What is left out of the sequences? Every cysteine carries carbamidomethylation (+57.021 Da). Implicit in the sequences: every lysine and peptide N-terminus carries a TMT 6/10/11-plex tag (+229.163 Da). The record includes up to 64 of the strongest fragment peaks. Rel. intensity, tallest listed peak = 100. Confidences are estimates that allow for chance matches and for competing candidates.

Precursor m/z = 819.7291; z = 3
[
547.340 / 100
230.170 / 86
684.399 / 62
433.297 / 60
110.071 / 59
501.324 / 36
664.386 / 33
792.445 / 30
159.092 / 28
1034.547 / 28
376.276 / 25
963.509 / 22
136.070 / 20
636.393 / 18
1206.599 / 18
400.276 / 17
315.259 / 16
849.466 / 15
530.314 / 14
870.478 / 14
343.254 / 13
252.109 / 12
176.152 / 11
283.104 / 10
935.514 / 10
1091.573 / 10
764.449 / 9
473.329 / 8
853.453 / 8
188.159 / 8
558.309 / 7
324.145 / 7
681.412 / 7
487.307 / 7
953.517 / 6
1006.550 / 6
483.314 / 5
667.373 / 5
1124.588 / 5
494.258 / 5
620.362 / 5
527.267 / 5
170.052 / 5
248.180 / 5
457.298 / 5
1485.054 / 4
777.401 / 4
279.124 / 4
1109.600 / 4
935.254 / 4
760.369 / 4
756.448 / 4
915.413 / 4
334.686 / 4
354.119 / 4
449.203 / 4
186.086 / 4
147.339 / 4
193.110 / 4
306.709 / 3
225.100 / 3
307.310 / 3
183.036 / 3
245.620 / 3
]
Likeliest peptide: LGTYQGNAGDSM[Oxidation]M[Oxidation]WHNGK, 99%
Molecular formula: C99[13C]8H163N27[15N]2O33S2
Theoretical neutral mass: 2456.1619 Da
Precursor error: +1.5 ppm
Explained intensity: 82%
Backbone bonds with an ion: 15 of 17
Protein: Angiopoietin-related protein 1 (ANGPTL1, O95841)
Organism: Homo sapiens
Measured neutral mass: 2456.165 Da
Identified fragments: immonium H (110.071), immonium W (159.092), QG internal (186.086), cleaved tag (230.170), HN internal (252.109), a1 (315.259), WH internal (324.145), b1 (343.254), y1 (376.276), b2 (400.276), y2 (433.297), a3 (473.329), b3-H2O (483.314), b3 (501.324), y3-NH3 (530.314), y3 (547.340), a4 (636.393), b4 (664.386), y4-NH3 (667.373), y4 (684.399), a5 (764.449), b5 (792.445), b6 (849.466), y5-NH3 (853.453), y5 (870.478), a7 (935.514), y6-CH4SO (953.517), b7 (963.509), a8 (1006.550), b8 (1034.547), b9 (1091.573), b10 (1206.599)

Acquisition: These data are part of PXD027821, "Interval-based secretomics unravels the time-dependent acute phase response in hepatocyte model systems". The analysed material came from Homo sapiens. Conditions of this sample: material: secretome (cell culture supernatant). Digestion was done with trypsin. Spectrometer: Q Exactive.